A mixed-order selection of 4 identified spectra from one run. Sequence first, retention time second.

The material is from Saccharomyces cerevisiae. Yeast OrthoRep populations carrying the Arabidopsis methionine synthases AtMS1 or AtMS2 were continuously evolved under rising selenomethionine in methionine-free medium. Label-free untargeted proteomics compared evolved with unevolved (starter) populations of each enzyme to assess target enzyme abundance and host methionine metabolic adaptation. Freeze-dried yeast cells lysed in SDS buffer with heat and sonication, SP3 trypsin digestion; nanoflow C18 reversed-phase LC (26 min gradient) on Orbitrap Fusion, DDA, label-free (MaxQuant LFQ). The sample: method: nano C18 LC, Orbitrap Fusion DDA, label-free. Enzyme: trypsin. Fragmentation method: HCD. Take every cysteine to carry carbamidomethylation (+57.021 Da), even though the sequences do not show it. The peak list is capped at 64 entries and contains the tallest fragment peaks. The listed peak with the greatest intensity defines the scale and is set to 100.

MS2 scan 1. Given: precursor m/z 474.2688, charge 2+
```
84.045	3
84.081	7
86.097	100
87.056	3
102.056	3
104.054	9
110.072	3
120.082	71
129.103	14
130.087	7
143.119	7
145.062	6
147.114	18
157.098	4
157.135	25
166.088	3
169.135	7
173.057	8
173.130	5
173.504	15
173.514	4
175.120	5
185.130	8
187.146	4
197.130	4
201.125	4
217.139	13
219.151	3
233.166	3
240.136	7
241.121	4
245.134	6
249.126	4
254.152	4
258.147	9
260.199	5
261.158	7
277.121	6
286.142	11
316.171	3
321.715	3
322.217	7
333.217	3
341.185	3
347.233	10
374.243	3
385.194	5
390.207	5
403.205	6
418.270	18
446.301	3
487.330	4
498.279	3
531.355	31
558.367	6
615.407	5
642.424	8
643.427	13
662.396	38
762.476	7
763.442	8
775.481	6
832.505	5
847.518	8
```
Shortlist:
1) GDLMAILSK (0.95)
Peaks accounted for:
84.08: imm K-NH3
86.10: imm L/I
104.05: imm M
129.10: y1-H2O
130.09: y1-NH3
145.06: a2
147.11: y1
173.06: b2
258.15: a3
286.14: b3
316.17: internal LMA
347.23: y3
531.36: y5
662.40: y6
775.48: y7
Retention time: 20.2 min

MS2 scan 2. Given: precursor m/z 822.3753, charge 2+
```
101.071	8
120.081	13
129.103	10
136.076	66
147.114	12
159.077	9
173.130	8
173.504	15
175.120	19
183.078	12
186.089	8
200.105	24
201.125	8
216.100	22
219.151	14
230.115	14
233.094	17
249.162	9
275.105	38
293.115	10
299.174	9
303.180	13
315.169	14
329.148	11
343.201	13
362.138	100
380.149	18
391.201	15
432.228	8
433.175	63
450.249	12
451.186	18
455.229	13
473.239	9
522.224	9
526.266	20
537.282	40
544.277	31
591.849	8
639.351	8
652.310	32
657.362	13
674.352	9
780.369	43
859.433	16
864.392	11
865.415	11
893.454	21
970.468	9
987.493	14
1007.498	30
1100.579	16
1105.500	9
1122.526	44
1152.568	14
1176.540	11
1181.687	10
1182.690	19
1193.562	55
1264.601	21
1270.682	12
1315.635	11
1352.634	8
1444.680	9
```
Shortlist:
1) [+42.0106]-SYSAADNLQDSFQR (0.99)
Peaks accounted for:
101.07: imm Q
120.08: imm F
136.08: imm Y
159.08: internal SA
175.12: y1
230.12: internal SAA
275.11: b2-H2O
293.12: b2
303.18: y2
362.14: b3-H2O
380.15: b3
433.18: b4-H2O
450.25: y3
451.19: b4
522.22: b5
537.28: y4
652.31: y5
780.37: y6
893.45: y7
1007.50: y8
1105.50: y9-NH3
1122.53: y9
1176.54: y10-NH3
1193.56: y10
1264.60: y11
Retention time: 19.8 min

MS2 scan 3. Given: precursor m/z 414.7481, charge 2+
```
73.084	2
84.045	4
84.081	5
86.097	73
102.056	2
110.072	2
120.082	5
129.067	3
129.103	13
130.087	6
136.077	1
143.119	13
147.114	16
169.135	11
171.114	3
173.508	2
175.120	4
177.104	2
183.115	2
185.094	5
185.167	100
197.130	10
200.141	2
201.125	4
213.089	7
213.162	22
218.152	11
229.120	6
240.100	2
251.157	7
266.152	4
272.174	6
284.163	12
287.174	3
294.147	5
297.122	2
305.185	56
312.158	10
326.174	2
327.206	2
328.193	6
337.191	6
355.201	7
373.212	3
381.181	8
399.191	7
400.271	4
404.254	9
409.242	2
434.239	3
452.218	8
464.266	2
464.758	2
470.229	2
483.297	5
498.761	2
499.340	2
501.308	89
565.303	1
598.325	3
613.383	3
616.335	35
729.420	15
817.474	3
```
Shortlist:
1) VLDPVSAK (0.99)
Peaks accounted for:
84.08: imm K-NH3
86.10: imm L/I
129.10: y1-H2O
130.09: y1-NH3
147.11: y1
169.14: internal PV-CO
185.09: internal DP-CO
185.17: a2
197.13: internal PV
200.14: y2-H2O
201.13: y2-NH3
213.09: internal DP
213.16: b2
218.15: y2
229.12: internal LD
251.16: y5 2+
266.15: internal PVS-H2O
284.16: internal PVS
287.17: y3-H2O
305.19: y3
312.16: internal DPV
326.17: internal LDP
328.19: b3
355.20: internal PVSA
399.19: internal DPVS
404.25: y4
483.30: y5-H2O
501.31: y5
598.33: y6-H2O
616.34: y6
729.42: y7
Retention time: 9.7 min

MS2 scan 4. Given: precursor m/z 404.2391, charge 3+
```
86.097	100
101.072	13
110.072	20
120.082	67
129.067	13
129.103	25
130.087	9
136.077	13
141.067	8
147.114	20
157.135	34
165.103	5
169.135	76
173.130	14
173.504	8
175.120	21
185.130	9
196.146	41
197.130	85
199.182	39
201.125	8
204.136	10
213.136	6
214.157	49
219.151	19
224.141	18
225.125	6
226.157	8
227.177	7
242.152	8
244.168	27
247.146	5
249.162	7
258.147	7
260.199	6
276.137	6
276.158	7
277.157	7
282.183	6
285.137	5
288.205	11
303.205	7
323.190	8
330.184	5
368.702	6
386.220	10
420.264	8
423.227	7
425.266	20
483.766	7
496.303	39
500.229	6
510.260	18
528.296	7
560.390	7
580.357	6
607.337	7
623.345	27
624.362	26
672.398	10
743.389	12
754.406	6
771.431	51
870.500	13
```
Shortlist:
1) LIQLSQFHPK (0.99)
Peaks accounted for:
86.10: imm L/I
101.07: imm Q
110.07: imm H
120.08: imm F
129.10: y1-H2O
130.09: y1-NH3
147.11: y1
199.18: a2
226.16: y2-H2O
227.18: b2
244.17: y2
483.77: y8-H2O 2+
500.23: internal SQFH
528.30: y4
743.39: y6
Retention time: 16.0 min